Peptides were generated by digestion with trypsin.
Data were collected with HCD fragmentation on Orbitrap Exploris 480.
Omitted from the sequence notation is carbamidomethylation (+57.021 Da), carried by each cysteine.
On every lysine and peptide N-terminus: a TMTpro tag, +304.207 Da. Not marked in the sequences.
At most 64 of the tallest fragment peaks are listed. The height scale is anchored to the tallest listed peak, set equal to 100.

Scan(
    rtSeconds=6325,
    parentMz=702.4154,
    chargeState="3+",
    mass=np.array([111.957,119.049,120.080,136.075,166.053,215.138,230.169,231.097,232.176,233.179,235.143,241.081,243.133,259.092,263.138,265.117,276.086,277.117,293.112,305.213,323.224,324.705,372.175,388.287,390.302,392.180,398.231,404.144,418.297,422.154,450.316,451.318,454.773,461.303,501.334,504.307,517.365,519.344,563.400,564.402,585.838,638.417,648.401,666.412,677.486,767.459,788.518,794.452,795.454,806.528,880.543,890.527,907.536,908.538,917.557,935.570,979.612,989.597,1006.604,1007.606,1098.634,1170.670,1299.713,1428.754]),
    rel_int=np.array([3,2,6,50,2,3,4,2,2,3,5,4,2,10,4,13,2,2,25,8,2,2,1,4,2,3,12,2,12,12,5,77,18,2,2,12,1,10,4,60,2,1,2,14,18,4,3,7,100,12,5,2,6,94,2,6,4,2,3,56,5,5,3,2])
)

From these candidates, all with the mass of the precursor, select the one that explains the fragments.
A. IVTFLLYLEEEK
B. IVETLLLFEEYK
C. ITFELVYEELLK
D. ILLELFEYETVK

Candidate C, ITFELVYEELLK. Matched b and y ions per candidate: 3 for A, 3 for B, 15 for C and 2 for D.

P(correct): 99%
Annotated peaks:
120.080: imm. F
136.075: imm. Y
215.138: internal-EL-CO
231.097: internal-EE-CO
235.143: internal-VY-CO
241.081: internal-EE-H2O
243.133: internal-EL
259.092: internal-EE
263.138: internal-VY
265.117: internal-YE-CO
277.117: internal-FE
293.112: internal-YE
305.213: whole tag
372.175: internal-EEL
390.302: a1
392.180: internal-VYE
404.144: internal-YEE-H2O
418.297: b1
422.154: internal-YEE
451.318: y1
501.334: b2-H2O
519.344: b2
564.402: y2
638.417: a3
648.401: b3-H2O
666.412: b3
677.486: y3
767.459: a4
788.518: y4-H2O
795.454: b4
806.528: y4
880.543: a5
890.527: b5-H2O
908.538: b5
917.557: y5-H2O
935.570: y5
979.612: a6
989.597: b6-H2O
1007.606: b6
1098.634: y6
1170.670: b7
1299.713: b8
1428.754: b9